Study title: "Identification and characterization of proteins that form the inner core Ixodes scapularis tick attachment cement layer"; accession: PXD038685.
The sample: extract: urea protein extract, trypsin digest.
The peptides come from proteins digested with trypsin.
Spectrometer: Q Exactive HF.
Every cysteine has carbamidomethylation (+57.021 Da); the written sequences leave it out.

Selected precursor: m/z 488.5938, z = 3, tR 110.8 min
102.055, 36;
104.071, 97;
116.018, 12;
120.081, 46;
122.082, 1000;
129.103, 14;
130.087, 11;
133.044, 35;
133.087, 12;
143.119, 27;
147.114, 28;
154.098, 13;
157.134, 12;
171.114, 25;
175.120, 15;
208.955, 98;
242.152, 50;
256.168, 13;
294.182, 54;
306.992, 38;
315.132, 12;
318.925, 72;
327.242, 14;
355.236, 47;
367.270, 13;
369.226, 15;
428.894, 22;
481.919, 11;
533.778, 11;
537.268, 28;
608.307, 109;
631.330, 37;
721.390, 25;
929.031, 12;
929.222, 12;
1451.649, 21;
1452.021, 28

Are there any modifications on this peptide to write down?
Negative.

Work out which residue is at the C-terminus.
Lysine, written K.

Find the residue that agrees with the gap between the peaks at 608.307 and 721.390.
Peak-to-peak difference 113.083; matches leucine or isoleucine (L/I), residue mass 113.084.

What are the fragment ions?
  102.06 immonium E
  120.08 immonium F
  129.10 y1-H2O
  130.09 y1-NH3
  133.04 immonium C(cam)
  143.12 a2
  147.11 y1
  171.11 b2
  242.15 b3
  256.17 internal AAL
  294.18 y2
  315.13 internal ANE
  327.24 a4
  355.24 b4
  537.27 y4
  608.31 y5
  721.39 y6

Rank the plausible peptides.
VAALVECIANEFK (0.99)

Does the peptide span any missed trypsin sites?
None were missed.